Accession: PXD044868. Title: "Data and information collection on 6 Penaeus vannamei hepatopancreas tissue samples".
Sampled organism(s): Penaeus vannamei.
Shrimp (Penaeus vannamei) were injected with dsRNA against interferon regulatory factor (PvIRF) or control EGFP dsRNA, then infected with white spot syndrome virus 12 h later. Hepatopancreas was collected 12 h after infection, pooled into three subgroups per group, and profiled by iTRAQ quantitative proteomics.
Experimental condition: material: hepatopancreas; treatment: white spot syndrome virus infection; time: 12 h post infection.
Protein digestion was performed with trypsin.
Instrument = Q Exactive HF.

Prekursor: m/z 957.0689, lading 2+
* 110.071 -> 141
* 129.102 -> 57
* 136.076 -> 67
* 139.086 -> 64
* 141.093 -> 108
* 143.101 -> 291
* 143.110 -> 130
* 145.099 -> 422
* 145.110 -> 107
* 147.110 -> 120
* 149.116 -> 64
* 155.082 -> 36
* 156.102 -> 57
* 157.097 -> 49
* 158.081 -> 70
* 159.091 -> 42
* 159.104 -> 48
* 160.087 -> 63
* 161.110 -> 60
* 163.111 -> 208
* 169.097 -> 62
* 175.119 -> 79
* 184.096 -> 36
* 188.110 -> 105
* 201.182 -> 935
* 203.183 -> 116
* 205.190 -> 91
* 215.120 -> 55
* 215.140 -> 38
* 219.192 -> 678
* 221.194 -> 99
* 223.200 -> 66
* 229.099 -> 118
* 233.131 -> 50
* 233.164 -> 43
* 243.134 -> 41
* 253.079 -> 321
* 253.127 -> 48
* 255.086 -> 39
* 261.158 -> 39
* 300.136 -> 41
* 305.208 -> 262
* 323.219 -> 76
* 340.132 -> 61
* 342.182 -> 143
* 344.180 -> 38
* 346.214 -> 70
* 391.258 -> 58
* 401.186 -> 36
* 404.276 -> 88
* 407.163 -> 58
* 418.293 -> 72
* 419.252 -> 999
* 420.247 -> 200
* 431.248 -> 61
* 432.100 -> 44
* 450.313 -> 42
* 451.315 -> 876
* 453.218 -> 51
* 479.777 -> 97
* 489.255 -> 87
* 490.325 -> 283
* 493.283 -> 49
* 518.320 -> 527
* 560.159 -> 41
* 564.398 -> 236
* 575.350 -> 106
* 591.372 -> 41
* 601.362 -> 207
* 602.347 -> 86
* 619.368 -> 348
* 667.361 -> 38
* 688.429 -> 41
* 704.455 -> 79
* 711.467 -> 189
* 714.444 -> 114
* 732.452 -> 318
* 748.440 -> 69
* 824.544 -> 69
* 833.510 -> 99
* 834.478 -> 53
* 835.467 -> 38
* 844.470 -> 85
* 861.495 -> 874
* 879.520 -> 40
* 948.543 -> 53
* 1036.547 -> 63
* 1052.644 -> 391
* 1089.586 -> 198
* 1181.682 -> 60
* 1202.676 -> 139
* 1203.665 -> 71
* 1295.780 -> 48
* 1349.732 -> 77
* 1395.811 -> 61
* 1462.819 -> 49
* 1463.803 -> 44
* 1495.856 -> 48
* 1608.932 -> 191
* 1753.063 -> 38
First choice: [iTRAQ8plex]-NVTLEPMLFLK[iTRAQ8plex] (confident)
Molecular formula: C75[13C]14H149N19[15N]2O22S | Theoretical neutral mass: 1912.1317 Da | Share of listed intensity explained: 50% | Bonds covered: 9 of 10 | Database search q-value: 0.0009 | Residues whose order the peaks leave open: P6-M7
What each peak is:
| m/z | ion |
|---|---|
| 451.315 | y1 |
| 564.398 | y2 |
| 711.467 | y3 |
| 824.544 | y4 |
| 1052.644 | y6 |
| 1181.682 | y7 |
| 1395.811 | y9 |
| 419.252 | b1 |
| 518.320 | b2 |
| 619.368 | b3 |
| 732.452 | b4 |
| 861.495 | b5 |
| 1089.586 | b7 |
| 1202.676 | b8 |
| 1349.732 | b9 |
| 1462.819 | b10 |
| 601.362 | b3-18 |
| 602.347 | b3-17 |
| 714.444 | b4-18 |
| 844.470 | b5-17 |
| 391.258 | a1 |
| 490.325 | a2 |
| 591.372 | a3 |
| 704.455 | a4 |
| 948.543 | prec-17^2 |
| 229.099 | int PM |
| 233.164 | int LF-28 |
| 243.134 | int LE |
| 261.158 | int LF |
| 342.182 | int PML |
| 344.180 | int TLE |
| 305.208 | whole tag |